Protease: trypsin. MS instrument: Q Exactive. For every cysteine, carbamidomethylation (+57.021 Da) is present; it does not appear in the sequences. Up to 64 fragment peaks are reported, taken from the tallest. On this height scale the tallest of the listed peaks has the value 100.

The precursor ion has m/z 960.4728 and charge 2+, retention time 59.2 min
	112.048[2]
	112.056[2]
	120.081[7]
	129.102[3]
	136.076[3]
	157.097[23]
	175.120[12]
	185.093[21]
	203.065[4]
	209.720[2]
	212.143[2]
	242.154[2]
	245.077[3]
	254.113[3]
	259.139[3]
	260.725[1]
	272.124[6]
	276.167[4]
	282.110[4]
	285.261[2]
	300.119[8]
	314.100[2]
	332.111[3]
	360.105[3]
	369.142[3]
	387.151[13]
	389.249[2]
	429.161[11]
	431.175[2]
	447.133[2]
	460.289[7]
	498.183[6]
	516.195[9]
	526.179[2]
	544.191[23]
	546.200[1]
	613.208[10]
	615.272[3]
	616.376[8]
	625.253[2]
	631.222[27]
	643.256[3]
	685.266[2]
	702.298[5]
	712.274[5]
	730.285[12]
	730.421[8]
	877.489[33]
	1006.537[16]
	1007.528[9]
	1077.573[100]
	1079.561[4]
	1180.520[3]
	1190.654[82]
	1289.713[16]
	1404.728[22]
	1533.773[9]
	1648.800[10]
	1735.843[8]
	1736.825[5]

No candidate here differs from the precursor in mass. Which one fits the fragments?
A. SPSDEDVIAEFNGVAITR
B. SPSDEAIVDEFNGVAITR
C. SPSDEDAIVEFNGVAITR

The answer is A, SPSDEDVIAEFNGVAITR. For the b and y ions, the match counts are 21 for A, 16 for B and 18 for C.

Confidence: 99%
Identified fragments: 120.081 (F immonium), 157.097 (a2), 175.120 (y1), 185.093 (b2), 203.065 (SD internal), 245.077 (DE internal), 254.113 (b3-H2O), 259.139 (y2-NH3), 272.124 (b3), 276.167 (y2), 282.110 (PSD-H2O internal), 300.119 (PSD internal), 314.100 (SDE-H2O internal), 332.111 (SDE internal), 360.105 (DED internal), 369.142 (b4-H2O), 387.151 (b4), 389.249 (y3), 429.161 (PSDE internal), 447.133 (SDED internal), 460.289 (y4), 498.183 (b5-H2O), 516.195 (b5), 544.191 (PSDED internal), 613.208 (b6-H2O), 616.376 (y6), 631.222 (b6), 643.256 (PSDEDV internal), 702.298 (a7), 712.274 (b7-H2O), 730.285 (b7), 730.421 (y7), 877.489 (y8), 1006.537 (y9), 1077.573 (y10), 1190.654 (y11), 1289.713 (y12), 1404.728 (y13), 1533.773 (y14), 1648.800 (y15), 1735.843 (y16)